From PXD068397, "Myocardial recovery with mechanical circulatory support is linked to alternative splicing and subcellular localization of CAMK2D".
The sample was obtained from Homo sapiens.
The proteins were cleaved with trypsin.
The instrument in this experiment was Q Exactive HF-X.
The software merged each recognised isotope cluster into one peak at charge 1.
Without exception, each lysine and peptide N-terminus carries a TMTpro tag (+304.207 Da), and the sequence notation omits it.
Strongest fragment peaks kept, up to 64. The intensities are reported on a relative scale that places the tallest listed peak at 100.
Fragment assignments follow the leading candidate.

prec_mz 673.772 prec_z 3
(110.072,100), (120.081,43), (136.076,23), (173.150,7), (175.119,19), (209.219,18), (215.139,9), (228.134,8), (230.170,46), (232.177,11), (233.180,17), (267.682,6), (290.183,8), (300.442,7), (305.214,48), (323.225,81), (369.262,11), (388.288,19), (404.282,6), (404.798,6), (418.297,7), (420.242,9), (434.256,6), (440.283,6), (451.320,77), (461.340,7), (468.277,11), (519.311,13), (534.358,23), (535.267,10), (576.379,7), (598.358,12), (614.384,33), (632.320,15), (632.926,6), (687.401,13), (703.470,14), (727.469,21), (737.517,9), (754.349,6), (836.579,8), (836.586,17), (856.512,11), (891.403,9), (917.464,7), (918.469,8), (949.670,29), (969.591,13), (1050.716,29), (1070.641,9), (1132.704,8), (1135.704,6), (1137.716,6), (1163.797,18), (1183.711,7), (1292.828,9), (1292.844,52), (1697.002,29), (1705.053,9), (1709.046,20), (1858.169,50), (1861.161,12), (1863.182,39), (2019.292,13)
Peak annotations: imm(Y) 136.08 | intact tag 305.21 | b1^2+ 369.26 | y4-17^2+ 420.24 | y1 451.32 | y2 614.38 | b7^2+ 703.47 | y3 727.47 | b1 737.52 | b2 836.59 | y4 856.51 | b3 949.67 | y5 969.59 | b4 1050.72 | y6 1070.64 | b5 1163.80 | b6 1292.84 | precursor 2019.29
Call: KVLTLELYK
ID confidence: firm
Modified residues: only the fixed ones
Bond coverage: 8 of 8
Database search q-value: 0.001
Protein's organism: Homo sapiens
Cleavage: one end was not made by the enzyme
Stretches of unproven order: none